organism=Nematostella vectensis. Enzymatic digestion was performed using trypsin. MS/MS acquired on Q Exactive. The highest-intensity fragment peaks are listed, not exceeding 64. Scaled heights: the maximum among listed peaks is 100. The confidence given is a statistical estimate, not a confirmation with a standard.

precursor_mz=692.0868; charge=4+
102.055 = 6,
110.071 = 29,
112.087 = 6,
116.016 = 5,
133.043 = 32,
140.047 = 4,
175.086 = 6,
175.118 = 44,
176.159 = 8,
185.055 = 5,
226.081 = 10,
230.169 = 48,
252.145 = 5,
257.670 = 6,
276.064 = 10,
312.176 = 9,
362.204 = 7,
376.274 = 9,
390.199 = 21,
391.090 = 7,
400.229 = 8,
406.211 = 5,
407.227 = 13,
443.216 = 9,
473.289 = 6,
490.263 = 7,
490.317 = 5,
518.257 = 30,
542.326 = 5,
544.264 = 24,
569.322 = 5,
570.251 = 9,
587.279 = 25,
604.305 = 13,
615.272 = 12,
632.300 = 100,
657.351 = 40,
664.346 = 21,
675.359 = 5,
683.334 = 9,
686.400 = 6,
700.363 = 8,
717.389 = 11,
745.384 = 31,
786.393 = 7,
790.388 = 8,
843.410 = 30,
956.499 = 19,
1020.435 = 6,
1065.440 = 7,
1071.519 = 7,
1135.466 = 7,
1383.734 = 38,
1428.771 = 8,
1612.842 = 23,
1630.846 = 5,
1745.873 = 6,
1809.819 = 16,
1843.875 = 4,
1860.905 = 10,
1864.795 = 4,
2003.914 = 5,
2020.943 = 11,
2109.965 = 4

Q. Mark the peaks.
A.
y1	175.118
y2	312.176
y3	443.216
y4	544.264
y5	657.351
y6	786.393
y7	843.410
y8	956.499
y9	1071.519
y10	1428.771
y11	1630.846
y12	1745.873
y13	1860.905
y14	2020.943
b1	390.199
b2	518.257
b3	632.300
b4	745.384
b6	1020.435
b7	1135.466
b10	1809.819
y11-H2O	1612.842
y13-NH3	1843.875
y14-NH3	2003.914
b3-NH3	615.272
a1	362.204
a2	490.263
a3	604.305
a4	717.389
internal-C(+57.02)D	276.064
internal-C(+57.02)DD	391.090
internal-K(+229.16)D	473.289
internal-DW(+15.99)K(+229.16)	675.359
internal-DDW(+15.99)K(+229.16)	790.388
immonium E	102.055
immonium H	110.071
immonium R-NH3	112.087
immonium C(cam)	133.043
whole tag	230.169

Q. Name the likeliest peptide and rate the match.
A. (+229.16)-C(+57.02)QNIC(+57.02)DDW(+15.99)K(+229.16)DLGELTMHR (99%)

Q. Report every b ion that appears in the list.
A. b1, b2, b3, b4, b6, b7 and b10.

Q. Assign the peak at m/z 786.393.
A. You are looking at y6 at m/z 786.393, which corresponds to the last 6 residues (ELTMHR), charge 1+.